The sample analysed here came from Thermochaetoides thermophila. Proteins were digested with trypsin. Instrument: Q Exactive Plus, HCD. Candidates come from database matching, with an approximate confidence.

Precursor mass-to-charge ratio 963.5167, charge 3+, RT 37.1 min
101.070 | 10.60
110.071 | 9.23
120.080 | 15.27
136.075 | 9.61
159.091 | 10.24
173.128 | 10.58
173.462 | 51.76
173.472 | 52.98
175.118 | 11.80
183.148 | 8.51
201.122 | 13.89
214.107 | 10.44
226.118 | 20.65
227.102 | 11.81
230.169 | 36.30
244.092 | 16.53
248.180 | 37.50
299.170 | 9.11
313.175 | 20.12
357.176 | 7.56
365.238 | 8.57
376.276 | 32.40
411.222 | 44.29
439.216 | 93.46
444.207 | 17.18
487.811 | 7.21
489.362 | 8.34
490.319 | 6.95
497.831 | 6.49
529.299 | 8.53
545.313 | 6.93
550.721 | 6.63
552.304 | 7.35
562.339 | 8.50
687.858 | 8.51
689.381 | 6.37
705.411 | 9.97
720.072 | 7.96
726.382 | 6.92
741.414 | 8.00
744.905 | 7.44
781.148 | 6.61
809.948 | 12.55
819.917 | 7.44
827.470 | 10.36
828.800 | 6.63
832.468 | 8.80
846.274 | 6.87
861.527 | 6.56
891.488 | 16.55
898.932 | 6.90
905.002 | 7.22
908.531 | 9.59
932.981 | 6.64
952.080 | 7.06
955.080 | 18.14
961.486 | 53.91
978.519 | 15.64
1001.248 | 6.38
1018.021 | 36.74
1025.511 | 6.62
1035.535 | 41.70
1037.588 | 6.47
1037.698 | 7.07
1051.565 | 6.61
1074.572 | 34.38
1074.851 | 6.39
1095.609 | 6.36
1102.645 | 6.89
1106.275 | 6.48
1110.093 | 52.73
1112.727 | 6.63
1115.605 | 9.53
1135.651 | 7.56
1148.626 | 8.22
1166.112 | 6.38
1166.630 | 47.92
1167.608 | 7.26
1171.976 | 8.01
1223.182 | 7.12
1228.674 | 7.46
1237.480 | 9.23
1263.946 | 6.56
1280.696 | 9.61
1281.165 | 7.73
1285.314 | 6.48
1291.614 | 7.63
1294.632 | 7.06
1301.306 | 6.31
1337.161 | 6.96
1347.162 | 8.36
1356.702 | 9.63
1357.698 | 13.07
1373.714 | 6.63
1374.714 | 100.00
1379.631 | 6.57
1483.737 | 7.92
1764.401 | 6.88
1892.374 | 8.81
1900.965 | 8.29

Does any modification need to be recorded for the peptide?
Yes, namely a TMT 6/10/11-plex tag on K19.

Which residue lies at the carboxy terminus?
Residue: arginine (R).

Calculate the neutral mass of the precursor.
Neutral mass: 2887.528 Da; formula: (m/z − 1.00728) × 3.

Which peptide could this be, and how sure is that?
SLQDIIAILGMDELSEADK(tmt)LTVER
Confidence: 99%

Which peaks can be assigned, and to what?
{"101.070": "immonium Q", "173.128": "a2", "175.118": "y1", "201.122": "b2", "230.169": "whole tag", "357.176": "int. LQD", "444.207": "b4", "487.811": "y6++", "741.414": "b7", "809.948": "y12++", "932.981": "y14++", "961.486": "y15++", "1018.021": "y16++", "1074.572": "y17++", "1110.093": "y18++", "1166.630": "y19++", "1223.182": "y20++", "1280.696": "y21++", "1357.698": "b23++"}

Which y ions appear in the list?
y1, y6, y12, y14, y15, y16, y17, y18, y19, y20 and y21.